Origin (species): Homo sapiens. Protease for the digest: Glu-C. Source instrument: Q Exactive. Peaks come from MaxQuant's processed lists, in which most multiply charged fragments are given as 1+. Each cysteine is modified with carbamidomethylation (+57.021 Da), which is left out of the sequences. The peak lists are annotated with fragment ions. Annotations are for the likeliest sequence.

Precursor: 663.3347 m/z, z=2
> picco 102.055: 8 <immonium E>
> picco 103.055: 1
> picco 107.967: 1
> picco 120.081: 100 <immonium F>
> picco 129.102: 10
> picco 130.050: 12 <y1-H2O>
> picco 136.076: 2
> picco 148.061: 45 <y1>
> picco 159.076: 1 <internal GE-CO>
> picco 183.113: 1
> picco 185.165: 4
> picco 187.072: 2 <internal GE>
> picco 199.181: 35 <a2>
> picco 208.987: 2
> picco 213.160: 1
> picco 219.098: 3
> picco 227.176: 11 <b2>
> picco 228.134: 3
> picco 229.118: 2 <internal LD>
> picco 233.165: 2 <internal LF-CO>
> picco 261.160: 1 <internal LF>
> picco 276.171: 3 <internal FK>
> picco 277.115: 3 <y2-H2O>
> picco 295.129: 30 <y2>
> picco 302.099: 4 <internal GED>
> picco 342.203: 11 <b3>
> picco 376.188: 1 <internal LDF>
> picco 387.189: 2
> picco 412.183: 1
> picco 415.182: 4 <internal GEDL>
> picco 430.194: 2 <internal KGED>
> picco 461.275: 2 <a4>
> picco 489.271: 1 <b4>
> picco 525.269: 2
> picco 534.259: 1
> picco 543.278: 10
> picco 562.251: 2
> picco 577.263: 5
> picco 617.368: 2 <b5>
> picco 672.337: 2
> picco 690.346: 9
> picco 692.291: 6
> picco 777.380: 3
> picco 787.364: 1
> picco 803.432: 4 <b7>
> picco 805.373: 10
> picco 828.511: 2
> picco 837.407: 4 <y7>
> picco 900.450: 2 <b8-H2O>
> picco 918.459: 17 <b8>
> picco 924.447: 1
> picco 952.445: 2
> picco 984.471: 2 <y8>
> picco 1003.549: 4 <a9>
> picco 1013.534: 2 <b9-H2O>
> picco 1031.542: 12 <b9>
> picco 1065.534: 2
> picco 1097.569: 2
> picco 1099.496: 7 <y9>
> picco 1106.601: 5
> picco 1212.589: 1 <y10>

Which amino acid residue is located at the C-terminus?
E, glutamate.

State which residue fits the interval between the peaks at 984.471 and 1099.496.
Taking the difference yields 115.025, in agreement with aspartate (D), residue mass 115.027.

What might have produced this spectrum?
LLDFKGEDLFE, 99%

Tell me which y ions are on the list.
y1, y2, y7, y8, y9 and y10.